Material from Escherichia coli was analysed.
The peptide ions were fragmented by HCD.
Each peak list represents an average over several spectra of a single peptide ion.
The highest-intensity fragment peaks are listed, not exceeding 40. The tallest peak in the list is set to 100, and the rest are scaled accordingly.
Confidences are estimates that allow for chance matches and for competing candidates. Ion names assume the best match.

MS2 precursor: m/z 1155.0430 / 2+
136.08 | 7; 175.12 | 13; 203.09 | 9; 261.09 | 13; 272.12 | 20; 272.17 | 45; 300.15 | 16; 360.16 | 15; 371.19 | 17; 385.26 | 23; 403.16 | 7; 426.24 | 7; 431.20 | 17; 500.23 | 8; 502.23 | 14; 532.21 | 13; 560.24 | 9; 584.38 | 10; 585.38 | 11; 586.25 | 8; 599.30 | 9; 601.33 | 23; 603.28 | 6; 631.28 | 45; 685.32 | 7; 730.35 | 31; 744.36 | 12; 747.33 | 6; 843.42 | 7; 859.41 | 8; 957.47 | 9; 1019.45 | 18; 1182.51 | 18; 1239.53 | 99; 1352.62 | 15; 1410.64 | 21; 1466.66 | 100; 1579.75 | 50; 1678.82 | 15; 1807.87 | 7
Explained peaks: 136.08 is Y immonium | 175.12 is y1+ | 203.09 is AM internal | 261.09 is ME internal | 272.12 is AEA internal | 272.17 is y2+ | 300.15 is b3+ | 360.16 is MEV internal | 371.19 is b4+ | 385.26 is y3+ | 403.16 is AEAM internal | 431.20 is AMEV internal | 502.23 is b5+ | 601.33 is y5+ | 603.28 is a6+ | 631.28 is b6+ | 730.35 is b7+ | 843.42 is b8+ | 859.41 is y7+ | 957.47 is b10+ | 1019.45 is y8+ | 1182.51 is y9+ | 1239.53 is y10+ | 1352.62 is y11+ | 1466.66 is y13+ | 1678.82 is y15+ | 1807.87 is y16+
Suggested sequence: VAEAMEVLGGIGYC(cam)EESELPR
Chance of being right: 99%
Formula: C98H157N25O35S2 | Source protein: Putative acyl-CoA dehydrogenase AidB (aidB, P33224) | Residues: 393-413